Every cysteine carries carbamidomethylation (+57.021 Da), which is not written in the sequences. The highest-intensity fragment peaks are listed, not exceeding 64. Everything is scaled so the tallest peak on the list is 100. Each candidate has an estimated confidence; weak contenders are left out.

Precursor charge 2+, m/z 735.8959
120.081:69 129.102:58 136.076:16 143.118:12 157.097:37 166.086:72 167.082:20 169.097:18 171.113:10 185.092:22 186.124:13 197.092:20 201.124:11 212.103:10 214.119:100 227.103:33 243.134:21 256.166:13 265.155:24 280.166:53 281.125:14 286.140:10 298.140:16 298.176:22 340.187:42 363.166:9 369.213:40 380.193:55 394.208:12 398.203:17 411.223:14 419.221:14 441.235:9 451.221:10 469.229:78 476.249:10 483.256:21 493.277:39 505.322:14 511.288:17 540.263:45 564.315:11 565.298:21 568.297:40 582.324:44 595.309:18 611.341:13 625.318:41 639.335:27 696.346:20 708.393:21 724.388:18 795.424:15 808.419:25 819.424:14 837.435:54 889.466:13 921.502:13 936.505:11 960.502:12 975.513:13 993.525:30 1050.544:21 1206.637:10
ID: VNPSIAPELEVGVF (firm, 99%)
Mods: none
Elemental formula: C68H107N15O21
Calculated monoisotopic mass: 1469.7766 Da
Intensity explained: 60%
Bond coverage: 9 of 13
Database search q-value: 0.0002
Neutral mass: 1469.777 Da
Fragment assignments: 120.081: imm(F) | 166.086: y1 | 186.124: a2 | 197.092: b2-NH3 | 214.119: b2 | 256.166: int VGV | 265.155: y2 | 280.166: int PSI-H2O | 286.140: int EVG | 298.140: int APE | 298.176: int PSI | 340.187: int PEL | 369.213: int PSIA | 380.193: b4-H2O | 398.203: b4 | 411.223: int IAPE | 469.229: int PELE | 493.277: b5-H2O | 511.288: b5 | 564.315: b6-H2O | 565.298: b6-NH3 | 568.297: int PELEV | 582.324: b6 | 595.309: int PSIAPE | 625.318: int PELEVG | 808.419: b8 | 889.466: y8 | 921.502: b9 | 960.502: y9 | 1050.544: b10 | 1206.637: b12

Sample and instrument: The proteins underwent trypsin digestion. Acquisition details: instrument Orbitrap Exploris 480, fragmentation HCD.